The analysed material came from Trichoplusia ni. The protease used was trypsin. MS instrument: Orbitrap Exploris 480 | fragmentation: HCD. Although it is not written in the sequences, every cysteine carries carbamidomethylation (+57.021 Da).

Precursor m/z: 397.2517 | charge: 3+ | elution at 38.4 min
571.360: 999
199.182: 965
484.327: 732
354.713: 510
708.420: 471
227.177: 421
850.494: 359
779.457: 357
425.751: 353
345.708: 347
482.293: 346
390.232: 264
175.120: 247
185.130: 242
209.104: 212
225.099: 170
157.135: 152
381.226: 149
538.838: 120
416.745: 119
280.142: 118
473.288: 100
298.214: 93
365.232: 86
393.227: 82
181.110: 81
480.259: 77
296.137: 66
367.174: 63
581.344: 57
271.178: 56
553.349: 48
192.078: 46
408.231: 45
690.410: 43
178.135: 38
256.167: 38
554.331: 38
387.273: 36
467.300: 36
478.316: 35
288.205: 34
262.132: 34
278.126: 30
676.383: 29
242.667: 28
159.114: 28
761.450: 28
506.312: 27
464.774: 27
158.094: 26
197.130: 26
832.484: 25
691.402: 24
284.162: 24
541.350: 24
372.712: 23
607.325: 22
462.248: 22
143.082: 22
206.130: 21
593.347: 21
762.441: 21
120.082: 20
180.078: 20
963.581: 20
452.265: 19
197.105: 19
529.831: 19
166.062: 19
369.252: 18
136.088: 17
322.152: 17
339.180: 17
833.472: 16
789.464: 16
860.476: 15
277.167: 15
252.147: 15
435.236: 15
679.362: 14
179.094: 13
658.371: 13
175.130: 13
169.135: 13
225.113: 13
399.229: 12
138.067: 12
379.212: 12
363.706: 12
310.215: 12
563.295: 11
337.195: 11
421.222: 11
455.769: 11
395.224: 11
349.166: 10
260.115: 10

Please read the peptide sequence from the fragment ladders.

Precursor: m/z 397.2517; charge: 3+; neutral mass: 1188.733 Da.

Start at 19.018 (water plus a proton) and follow the y series from the C-terminus:
y1 175.120: +156.102 = R
y2 288.205: +113.085 = L/I
y3 387.273: +99.068 = V
y4 484.327: +97.054 = P
y5 571.360: +87.033 = S
y6 708.420: +137.060 = H
y7 779.457: +71.037 = A
y8 850.494: +71.037 = A
y9 963.581: +113.087 = L/I
Subtract the last y ion from the whole peptide (MH+): 226.16 = a gap consistent with L/I + L/I

What the steps support is <226.16>LAAHSPVLR; they leave the rest open. Any L could be I.

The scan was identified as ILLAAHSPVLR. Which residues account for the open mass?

Gap 226.16 -> IL (226.168)
Total: 1188.734 Da calculated, 1188.733 Da from the precursor.

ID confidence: 99%
Peak annotations: 571.360 (y5), 199.182 (a2), 484.327 (y4), 354.713 (y6^2), 708.420 (y6), 227.177 (b2), 850.494 (y8), 779.457 (y7), 425.751 (y8^2), 345.708 (y6-H2O^2), 482.293 (y9^2), 390.232 (y7^2), 175.120 (y1), 185.130 (internal LA), 209.104 (internal AH), 225.099 (internal HS), 157.135 (internal LA-CO), 381.226 (y7-H2O^2), 538.838 (y10^2), 416.745 (y8-H2O^2), 280.142 (internal AAH), 473.288 (y9-H2O^2), 298.214 (internal LLA), 393.227 (internal LAAH), 181.110 (internal AH-CO), 296.137 (internal AHS), 367.174 (internal AAHS), 271.178 (y2-NH3), 553.349 (y5-H2O), 690.410 (y6-H2O), 256.167 (internal LAA), 554.331 (y5-NH3), 387.273 (y3), 467.300 (y4-NH3), 288.205 (y2), 278.126 (internal AHS-H2O), 242.667 (y4^2), 761.450 (y7-H2O), 158.094 (y1-NH3), 197.130 (internal PV), 832.484 (y8-H2O), 284.162 (internal SPV), 143.082 (internal AA), 963.581 (y9), 197.105 (internal HS-CO), 529.831 (y10-H2O^2), 369.252 (internal LLAA), 322.152 (internal HSP), 833.472 (y8-NH3), 169.135 (internal PV-CO), 310.215 (internal PVL), 421.222 (internal HSPV)